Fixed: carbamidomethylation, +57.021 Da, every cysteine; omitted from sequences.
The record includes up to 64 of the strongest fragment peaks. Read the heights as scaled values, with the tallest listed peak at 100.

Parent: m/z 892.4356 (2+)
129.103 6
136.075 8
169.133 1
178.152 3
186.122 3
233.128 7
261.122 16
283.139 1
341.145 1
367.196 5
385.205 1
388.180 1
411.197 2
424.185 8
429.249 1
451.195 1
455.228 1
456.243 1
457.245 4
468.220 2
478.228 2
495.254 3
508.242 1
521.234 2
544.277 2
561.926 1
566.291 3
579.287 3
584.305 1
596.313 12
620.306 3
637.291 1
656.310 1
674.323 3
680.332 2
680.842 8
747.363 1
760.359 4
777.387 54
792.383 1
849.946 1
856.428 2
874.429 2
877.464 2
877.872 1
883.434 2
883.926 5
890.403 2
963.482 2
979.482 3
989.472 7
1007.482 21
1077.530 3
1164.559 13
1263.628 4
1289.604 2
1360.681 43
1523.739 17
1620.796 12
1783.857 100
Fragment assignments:
136.075 immonium Y
186.122 internal GK
233.128 a2
261.122 b2
283.139 internal PGQ
367.196 y3
388.180 internal VSNS
411.197 internal PGQQ
424.185 b3
457.245 internal PYPV
468.220 internal PGQQG
478.228 y4-NH3
495.254 y4
521.234 b4
544.277 internal PYPVS
584.305 internal PVSNSV
596.313 internal PGQQGK
620.306 b5
680.332 y6
680.842 y13^2
760.359 y7-NH3
777.387 y7
883.434 p-H2O^2
883.926 p-NH3^2
890.403 b8-H2O
963.482 y9
979.482 a9
989.472 b9-H2O
1007.482 b9
1077.530 y10
1164.559 y11
1263.628 y12
1289.604 b12
1360.681 y13
1523.739 y14
1620.796 y15
1783.857 p
Proposed sequence: YPYPVSNSVPGQQGKY
Confidence in the match: confident, 99%
Modifications: none
Molecular formula: C82H118N20O25
Calculated monoisotopic mass: 1782.8577 Da
Protein match: Ataxin-2-like protein (ATXN2L, Q8WWM7)
Stretches of unproven order: S8-V9, G11-Q12, G14-Y16

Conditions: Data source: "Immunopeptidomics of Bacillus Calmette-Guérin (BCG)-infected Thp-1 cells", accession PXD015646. Experimental condition: organism: Homo sapiens infected with Mycobacterium bovis BCG; strain: THP-1; material: macrophage-like cells (PMA-differentiated); treatment: infection with BCG-GFP; extract: HLA class I-bound peptides (W6/32 immunoprecipitation); fraction: pooled odd HPLC fractions. Keep in mind that nobody digested this sample with a protease before measuring it. Source instrument: Orbitrap Fusion Lumos.